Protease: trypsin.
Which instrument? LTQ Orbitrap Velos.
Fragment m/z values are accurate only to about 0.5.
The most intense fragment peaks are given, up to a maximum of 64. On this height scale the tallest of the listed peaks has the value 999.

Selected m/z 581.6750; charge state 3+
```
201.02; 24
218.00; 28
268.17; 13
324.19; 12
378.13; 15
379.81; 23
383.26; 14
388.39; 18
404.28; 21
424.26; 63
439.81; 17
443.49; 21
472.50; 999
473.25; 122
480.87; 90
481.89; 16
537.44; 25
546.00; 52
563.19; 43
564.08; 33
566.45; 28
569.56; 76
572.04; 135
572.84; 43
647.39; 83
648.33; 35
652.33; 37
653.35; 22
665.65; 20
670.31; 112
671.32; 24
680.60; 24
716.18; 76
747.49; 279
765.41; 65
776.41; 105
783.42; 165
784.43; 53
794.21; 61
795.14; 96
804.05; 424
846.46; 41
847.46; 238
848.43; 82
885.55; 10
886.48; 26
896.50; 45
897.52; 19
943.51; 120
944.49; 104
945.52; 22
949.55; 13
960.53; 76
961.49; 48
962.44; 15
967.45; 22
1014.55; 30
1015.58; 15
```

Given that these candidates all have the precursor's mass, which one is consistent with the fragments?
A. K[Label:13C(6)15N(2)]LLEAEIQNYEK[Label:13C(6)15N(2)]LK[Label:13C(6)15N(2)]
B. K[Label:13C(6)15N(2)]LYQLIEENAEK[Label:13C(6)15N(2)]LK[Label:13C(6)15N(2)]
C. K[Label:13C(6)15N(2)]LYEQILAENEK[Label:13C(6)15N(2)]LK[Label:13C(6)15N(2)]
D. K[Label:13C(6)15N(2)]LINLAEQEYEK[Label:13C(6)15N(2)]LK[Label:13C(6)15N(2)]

C: K[Label:13C(6)15N(2)]LYEQILAENEK[Label:13C(6)15N(2)]LK[Label:13C(6)15N(2)]. Tally of matched b and y ions: 7 for A, 10 for B, 19 for C and 6 for D.

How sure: very strong, 99%
Interpreted peaks: y2+ (268.17), y3+ (404.28), y5+ (647.39), y6+ (776.41), y7+ (847.46), y7++ (424.26), y8+ (960.53), y8++ (480.87), y9++ (537.44), y12++ (747.49), y13++ (804.05), b6+ (783.42), b7+ (896.50), b8+ (967.45), y8-NH3+ (943.51), b5-H2O+ (652.33), b6-H2O+ (765.41), b5+ or b11++ (670.31), b13++ or y13-H2O++ (795.14), y5+ M+1 (648.33), b6+ M+1 (784.43), y7+ M+1 (848.43), b7+ M+1 (897.52), y8+ M+1 (961.49)